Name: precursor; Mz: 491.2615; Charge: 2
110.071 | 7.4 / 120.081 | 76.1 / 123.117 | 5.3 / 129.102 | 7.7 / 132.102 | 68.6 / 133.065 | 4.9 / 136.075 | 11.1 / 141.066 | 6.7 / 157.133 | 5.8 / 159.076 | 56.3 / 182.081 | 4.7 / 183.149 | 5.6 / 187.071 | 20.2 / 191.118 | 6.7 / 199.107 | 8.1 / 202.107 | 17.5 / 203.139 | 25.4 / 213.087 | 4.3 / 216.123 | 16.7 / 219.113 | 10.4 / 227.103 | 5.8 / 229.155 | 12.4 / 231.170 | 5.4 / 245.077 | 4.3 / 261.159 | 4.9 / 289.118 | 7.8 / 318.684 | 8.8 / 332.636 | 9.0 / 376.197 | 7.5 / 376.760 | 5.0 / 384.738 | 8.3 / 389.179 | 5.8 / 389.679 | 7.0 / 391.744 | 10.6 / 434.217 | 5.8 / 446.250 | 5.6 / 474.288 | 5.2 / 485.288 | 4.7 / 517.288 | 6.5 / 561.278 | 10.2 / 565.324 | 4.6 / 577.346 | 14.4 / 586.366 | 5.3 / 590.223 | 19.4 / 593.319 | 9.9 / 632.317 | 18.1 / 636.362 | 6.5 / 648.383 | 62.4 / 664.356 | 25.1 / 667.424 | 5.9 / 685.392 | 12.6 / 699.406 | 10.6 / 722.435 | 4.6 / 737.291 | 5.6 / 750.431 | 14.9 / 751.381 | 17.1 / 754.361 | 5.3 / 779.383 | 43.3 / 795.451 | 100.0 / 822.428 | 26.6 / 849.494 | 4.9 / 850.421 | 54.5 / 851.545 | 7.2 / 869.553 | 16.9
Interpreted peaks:
132.102 → y1+
203.139 → y2+
577.346 → y5+
648.383 → y6+
795.451 → y7+
187.071 → b2+
561.278 → b5+
632.317 → b6+
779.383 → b7+
850.421 → b8+
159.076 → a2+
822.428 → a8+
191.118 → int AF-CO
219.113 → int AF
446.250 → int AFAR
120.081 → immonium F
What it could be:
#1 DAFARAFAL [almost certain, 99%]
Modifications: none
Chemical formula: C46H68N12O12
Error: +0.5 ppm
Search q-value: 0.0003
Species: Homo sapiens
Residues the ladder does not order: D1-A2

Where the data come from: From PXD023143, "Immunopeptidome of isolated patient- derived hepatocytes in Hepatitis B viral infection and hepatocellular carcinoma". The sample was sourced from Homo sapiens. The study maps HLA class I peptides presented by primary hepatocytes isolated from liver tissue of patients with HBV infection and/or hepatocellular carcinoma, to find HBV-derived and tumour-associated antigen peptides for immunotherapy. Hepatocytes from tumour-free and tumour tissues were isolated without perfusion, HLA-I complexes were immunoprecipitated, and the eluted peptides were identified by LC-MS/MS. Sample details: extract: HLA-I bound peptides (immunoprecipitation). The peptides went into the measurement without being digested by a protease. Acquired on Orbitrap Fusion Lumos with HCD.